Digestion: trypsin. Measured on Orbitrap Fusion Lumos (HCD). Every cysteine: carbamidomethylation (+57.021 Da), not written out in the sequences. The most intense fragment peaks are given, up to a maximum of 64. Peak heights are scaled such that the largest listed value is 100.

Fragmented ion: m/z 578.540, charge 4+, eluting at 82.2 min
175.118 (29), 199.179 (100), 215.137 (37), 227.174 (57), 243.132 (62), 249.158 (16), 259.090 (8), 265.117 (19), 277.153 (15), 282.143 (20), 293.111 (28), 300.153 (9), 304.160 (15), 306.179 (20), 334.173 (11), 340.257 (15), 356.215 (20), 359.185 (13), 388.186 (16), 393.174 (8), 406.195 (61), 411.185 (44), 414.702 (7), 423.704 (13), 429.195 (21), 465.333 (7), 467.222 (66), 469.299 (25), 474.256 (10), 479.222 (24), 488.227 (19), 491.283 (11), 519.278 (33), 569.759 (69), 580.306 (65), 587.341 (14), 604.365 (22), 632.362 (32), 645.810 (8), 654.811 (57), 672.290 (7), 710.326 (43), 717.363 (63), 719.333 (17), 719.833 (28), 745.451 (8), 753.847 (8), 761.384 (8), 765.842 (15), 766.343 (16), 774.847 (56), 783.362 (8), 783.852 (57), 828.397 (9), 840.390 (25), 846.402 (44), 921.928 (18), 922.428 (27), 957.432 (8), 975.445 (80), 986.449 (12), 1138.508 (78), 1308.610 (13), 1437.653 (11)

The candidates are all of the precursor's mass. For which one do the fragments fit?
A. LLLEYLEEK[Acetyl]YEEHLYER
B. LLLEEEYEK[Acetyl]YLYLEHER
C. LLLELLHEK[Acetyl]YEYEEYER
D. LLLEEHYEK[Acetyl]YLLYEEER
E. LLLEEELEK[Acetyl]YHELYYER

Option: A; peptide: LLLEYLEEK[Acetyl]YEEHLYER.

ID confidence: 90%
Annotated peaks: [(199.179, "a2"), (975.445, "y7"), (1138.508, "y8"), (569.759, "y8++"), (467.222, "y3"), (580.306, "y4"), (717.363, "y5"), (243.132, "int(LE)"), (406.195, "int(LEY)"), (654.811, "y9++"), (783.852, "y11++"), (227.174, "b2"), (774.847, "y11-H2O++"), (846.402, "y6"), (411.185, "int(EEK[Acetyl]-H2O)"), (710.326, "y10-H2O++"), (215.137, "int(LE-CO)"), (519.278, "int(LLEY)"), (632.362, "b5"), (175.118, "y1"), (293.111, "int(EY)"), (719.833, "y10++ iso1"), (922.428, "y13++ iso1"), (469.299, "b4"), (840.390, "y12++"), (479.222, "y7-H2O++"), (604.365, "a5"), (429.195, "int(EEK[Acetyl])"), (282.143, "y4-NH3++"), (356.215, "int(LLE)"), (306.179, "int(K[Acetyl]Y-CO)"), (265.117, "int(EY-CO)"), (488.227, "y7++"), (921.928, "y13++"), (719.333, "y10++"), (388.186, "int(LEY-H2O)"), (249.158, "int(YL-CO)"), (277.153, "int(YL)"), (340.257, "b3"), (304.160, "y2"), (1308.610, "y9"), (359.185, "y5++"), (423.704, "y6++"), (986.449, "y14++"), (334.173, "int(K[Acetyl]Y)"), (1437.653, "y10"), (300.153, "int(EK[Acetyl])"), (828.397, "y6-H2O"), (645.810, "y9-H2O++"), (259.090, "int(EE)"), (957.432, "y7-H2O"), (745.451, "b6"), (414.702, "y6-H2O++")]